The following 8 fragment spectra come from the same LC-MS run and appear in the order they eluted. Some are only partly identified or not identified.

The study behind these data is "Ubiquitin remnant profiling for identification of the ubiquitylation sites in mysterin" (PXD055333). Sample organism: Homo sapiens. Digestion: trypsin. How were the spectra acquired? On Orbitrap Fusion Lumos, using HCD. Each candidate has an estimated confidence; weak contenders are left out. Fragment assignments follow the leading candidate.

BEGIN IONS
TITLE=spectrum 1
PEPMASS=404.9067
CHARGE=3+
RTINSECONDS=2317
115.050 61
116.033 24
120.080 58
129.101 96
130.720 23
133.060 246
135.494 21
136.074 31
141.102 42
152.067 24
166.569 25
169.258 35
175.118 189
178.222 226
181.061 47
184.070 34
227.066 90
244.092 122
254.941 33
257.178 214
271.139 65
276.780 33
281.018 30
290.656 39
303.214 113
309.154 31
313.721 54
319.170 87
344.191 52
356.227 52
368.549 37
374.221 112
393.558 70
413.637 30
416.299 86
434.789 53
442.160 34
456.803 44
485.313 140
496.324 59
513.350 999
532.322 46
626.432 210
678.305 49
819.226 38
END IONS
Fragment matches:
175.118  y1
303.214  y2
416.299  y3
513.350  y4
257.178  y4++
626.432  y5
313.721  y5++
434.789  y6++
485.313  y7++
244.092  b2
496.324  y4-NH3
227.066  b2-NH3
344.191  int TK(gg)
356.227  int K(gg)I
Leading candidate: DQTK(gg)IPIKR
Conf.: high
Alternative assignments: n/a
Bonds covered: 7 of 8 | Measured neutral mass: 1211.698 Da

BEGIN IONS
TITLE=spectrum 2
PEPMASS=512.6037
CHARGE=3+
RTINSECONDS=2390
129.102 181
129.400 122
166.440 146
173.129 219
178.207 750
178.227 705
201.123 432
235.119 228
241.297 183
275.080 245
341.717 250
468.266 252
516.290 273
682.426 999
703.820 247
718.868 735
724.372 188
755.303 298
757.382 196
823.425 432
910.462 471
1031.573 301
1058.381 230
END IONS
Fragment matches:
682.426  y5
341.717  y5++
1031.573  y8
516.290  y8++
718.868  y12++
129.102  a2
Leading candidate: VGQGYPHDPPK(gg)VK
Conf.: fairly high
Alternative assignments: n/a
Bonds covered: 3 of 12 | Measured neutral mass: 1534.789 Da

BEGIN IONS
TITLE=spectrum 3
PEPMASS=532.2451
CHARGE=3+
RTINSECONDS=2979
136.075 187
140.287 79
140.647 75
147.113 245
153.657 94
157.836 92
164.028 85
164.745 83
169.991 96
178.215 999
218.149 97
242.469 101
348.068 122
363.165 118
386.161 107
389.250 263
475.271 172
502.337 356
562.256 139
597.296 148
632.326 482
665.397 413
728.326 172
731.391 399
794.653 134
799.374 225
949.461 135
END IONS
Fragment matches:
147.113  y1
632.326  y5
731.391  y6
949.461  y8
Leading candidate: NC(cam)EK(gg)SMVEQLDK
Conf.: fairly high
Alternative assignments: n/a
Bonds covered: 4 of 11 | Measured neutral mass: 1593.713 Da

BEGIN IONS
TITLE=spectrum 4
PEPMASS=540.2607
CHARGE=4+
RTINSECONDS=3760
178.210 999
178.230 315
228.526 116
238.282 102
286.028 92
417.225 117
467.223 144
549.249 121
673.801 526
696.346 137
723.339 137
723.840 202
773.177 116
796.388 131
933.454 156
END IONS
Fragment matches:
796.388  y6
933.454  y7
467.223  y7++
673.801  y10++
723.339  y11++
723.840  y11++ iso1
Leading candidate: NAK(gg)DVAVSYYHFYHMAK
Conf.: fairly high
Alternative assignments: n/a
Bonds covered: 4 of 16 | Measured neutral mass: 2157.014 Da

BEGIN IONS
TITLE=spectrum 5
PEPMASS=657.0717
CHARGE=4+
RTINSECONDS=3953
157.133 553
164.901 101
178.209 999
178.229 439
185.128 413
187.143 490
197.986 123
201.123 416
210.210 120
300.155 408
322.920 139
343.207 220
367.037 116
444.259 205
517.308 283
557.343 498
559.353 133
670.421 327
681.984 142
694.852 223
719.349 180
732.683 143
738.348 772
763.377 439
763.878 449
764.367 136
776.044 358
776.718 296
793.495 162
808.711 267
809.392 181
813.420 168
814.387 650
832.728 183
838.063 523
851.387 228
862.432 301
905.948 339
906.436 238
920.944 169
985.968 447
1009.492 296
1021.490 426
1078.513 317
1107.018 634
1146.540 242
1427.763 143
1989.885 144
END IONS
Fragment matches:
517.308  y4
862.432  y7
1009.492  y8
1146.540  y9
694.852  y10++
763.377  y11++
905.948  y13++
985.968  y14++
1021.490  y15++
1078.513  y16++
719.349  y16+++
1107.018  y17++
738.348  y17+++
776.044  y18+++
814.387  y19+++
838.063  y20+++
185.128  b2
300.155  b3
157.133  a2
763.878  y11++ iso1
Leading candidate: IADLGNAC(cam)WVHK(gg)HFTEDIQTR
Conf.: high
Alternative assignments: n/a
Bonds covered: 14 of 20 | Measured neutral mass: 2624.258 Da

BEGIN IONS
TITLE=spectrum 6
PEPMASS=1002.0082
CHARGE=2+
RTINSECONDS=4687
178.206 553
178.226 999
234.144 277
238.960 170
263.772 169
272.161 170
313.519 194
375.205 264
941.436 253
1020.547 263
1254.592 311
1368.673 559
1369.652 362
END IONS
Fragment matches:
234.144  y2
941.436  y8
1254.592  y10
1368.673  y11
375.205  b3
Leading candidate: VFQFLNAK(gg)C(cam)ESAFLSK
Conf.: fairly high
Alternative assignments: n/a
Bonds covered: 5 of 15 | Measured neutral mass: 2002.002 Da

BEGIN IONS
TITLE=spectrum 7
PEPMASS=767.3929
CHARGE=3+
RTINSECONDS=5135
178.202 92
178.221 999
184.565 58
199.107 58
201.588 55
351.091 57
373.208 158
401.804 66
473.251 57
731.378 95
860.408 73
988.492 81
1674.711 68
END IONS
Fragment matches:
373.208  y3
731.378  y6
860.408  y7
988.492  y8
Leading candidate: EAMQLK(gg)ALEIAQEMNIPEK
Conf.: low
Alternative assignments: n/a
Measured neutral mass: 2299.157 Da

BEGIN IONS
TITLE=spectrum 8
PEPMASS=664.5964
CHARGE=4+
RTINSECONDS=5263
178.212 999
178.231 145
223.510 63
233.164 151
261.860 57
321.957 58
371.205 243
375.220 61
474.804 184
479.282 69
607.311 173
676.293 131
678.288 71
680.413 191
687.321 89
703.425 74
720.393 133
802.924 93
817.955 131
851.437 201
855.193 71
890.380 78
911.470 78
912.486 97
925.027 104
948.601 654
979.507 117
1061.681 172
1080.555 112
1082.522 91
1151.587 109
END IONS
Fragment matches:
948.601  y7
474.804  y7++
1061.681  y8
817.955  y13++
925.027  y15++
676.293  b6
890.380  b8-H2O
233.164  a2
703.425  int PK(gg)LHI
Leading candidate: FLDGNEMTLADC(cam)NLLPK(gg)LHIVK
Conf.: low
Alternative assignments: FLDGNEMTLADC(cam)NLLPKLHIVK(gg), very low
Measured neutral mass: 2654.356 Da